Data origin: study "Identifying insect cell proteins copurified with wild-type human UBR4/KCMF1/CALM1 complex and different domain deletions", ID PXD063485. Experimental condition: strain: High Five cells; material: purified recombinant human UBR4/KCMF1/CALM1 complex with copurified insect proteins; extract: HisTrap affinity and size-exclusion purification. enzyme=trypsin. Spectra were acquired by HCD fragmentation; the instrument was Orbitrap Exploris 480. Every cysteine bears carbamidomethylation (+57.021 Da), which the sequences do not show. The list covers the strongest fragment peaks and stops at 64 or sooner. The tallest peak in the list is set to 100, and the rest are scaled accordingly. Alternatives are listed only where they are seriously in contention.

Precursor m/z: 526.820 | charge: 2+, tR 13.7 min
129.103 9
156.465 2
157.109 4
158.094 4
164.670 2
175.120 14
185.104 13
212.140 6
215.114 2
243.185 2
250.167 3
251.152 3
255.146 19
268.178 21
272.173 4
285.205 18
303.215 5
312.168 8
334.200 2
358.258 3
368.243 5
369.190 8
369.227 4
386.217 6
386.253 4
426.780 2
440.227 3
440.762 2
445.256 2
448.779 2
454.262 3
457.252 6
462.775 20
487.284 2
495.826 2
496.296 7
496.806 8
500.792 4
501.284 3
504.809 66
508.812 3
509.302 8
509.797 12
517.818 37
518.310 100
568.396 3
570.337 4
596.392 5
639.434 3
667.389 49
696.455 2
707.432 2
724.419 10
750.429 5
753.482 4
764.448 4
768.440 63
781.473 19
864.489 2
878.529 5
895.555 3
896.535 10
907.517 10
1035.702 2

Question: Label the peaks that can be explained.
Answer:
175.120: y1
272.173: y2
386.217: y4
457.252: y5
570.337: y6
667.389: y7
334.200: y7^2
768.440: y8
462.775: y9^2
285.205: b2
386.253: b3
596.392: b5
781.473: b8
878.529: b9
157.109: y1-H2O
158.094: y1-NH3
255.146: y2-NH3
312.168: y3-NH3
369.190: y4-NH3
440.227: y5-NH3
750.429: y8-H2O
907.517: y9-NH3
454.262: y9-NH3^2
268.178: b2-NH3
368.243: b3-H2O
369.227: b3-NH3
764.448: b8-NH3
358.258: a3
568.396: a5
753.482: a8
517.818: precursor-H2O^2
518.310: precursor-NH3^2

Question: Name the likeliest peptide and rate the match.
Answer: KRTPIAGGPR [firm, 99%]